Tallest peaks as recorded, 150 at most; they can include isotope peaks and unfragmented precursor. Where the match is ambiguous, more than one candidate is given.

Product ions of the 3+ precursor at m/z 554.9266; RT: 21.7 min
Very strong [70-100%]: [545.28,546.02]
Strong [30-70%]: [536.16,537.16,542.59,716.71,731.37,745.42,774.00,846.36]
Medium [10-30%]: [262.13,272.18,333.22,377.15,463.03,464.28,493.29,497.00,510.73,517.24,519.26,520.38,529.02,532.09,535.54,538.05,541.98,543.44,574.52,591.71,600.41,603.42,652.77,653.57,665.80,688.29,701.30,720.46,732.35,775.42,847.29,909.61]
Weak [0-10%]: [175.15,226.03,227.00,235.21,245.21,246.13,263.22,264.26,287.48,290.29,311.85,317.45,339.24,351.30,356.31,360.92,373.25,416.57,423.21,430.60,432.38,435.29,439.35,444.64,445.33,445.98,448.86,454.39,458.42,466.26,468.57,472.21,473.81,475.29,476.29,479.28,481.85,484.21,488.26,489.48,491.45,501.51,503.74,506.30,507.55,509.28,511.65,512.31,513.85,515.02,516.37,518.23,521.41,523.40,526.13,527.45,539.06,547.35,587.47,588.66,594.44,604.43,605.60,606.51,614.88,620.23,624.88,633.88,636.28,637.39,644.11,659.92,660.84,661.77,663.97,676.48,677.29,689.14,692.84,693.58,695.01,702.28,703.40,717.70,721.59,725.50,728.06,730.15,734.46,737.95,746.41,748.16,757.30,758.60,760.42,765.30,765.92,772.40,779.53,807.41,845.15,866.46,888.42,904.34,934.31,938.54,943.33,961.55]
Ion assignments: 175.15 [y1 +R]; 262.13 [y2 +S]; 333.22 [y3 +A]; 464.28 [y4 +M]; 720.46 [y7 +NAA]; 497.00 [y10^2+ +NSA]; 545.28 [y11^2+ +P]; 574.52 [b5]; 943.33 [b9]; 600.41 [b12^2+ +NAA]; 665.80 [b13^2+ +M]; 701.30 [b14^2+ +A]; 517.24 [y5-18]; 721.59 [y7 iso1]
Matches: {"APQNYPNSANAAMASR": "99%"}
PTMs: none
Precursor error: -0.0 ppm
Matched intensity: 16%
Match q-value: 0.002
Organism: Verticillium longisporum
Order not fixed by the main ion series: A1-Y5, N7-A9, N10-A12

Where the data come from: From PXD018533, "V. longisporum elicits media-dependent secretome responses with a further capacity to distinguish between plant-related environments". The specimen is from Verticillium longisporum. Sample details: strain: Vl43; material: culture supernatant (exoproteome); medium: simulated xylem medium; time: 4 days in test medium after 4 days pre-culture. The protein sample was treated with trypsin for digestion. These are CID spectra acquired on LTQ Orbitrap Velos. Fragment tolerance: 0.5 m/z.